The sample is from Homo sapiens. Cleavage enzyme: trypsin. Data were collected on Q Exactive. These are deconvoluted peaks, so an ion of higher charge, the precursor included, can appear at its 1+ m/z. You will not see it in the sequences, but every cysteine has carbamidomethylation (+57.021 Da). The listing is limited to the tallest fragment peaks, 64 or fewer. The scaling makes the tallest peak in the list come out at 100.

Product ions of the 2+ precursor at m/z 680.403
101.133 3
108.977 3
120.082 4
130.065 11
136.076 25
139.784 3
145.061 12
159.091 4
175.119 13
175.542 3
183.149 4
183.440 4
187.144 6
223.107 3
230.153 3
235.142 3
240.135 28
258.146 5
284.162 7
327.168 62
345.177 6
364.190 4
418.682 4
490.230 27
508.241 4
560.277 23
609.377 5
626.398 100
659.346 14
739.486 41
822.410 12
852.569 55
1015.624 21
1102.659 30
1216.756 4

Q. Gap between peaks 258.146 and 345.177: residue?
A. With a residue mass of 87.032, serine (S) matches the gap of 87.031.

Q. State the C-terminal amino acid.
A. R = arginine.

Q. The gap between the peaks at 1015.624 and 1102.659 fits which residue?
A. The separation is 87.035, consistent with serine (S) at residue mass 87.032.

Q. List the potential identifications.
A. (carb)-TLSYLLPLLQR
Match probability: 90%

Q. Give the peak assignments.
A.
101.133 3 unknown
108.977 3 unknown
120.082 4 unknown
130.065 11 unknown
136.076 25 imm(Y)
139.784 3 unknown
145.061 12 b1
159.091 4 unknown
175.119 13 y1
175.542 3 unknown
183.149 4 unknown
183.440 4 unknown
187.144 6 unknown
223.107 3 unknown
230.153 3 a2
235.142 3 unknown
240.135 28 b2-H2O
258.146 5 b2
284.162 7 unknown
327.168 62 b3-H2O
345.177 6 b3
364.190 4 LSY internal
418.682 4 unknown
490.230 27 b4-H2O
508.241 4 b4
560.277 23 unknown
609.377 5 y5-NH3
626.398 100 y5
659.346 14 unknown
739.486 41 y6
822.410 12 unknown
852.569 55 y7
1015.624 21 y8
1102.659 30 y9
1216.756 4 unknown

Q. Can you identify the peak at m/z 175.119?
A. The annotation at m/z 175.119 is y1, which stands for the last residue (R), charge 1+.

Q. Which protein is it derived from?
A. Probable ATP-dependent RNA helicase DDX28 (DDX28, Q9NUL7), residues 179 to 189.

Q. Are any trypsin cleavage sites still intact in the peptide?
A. No site was missed.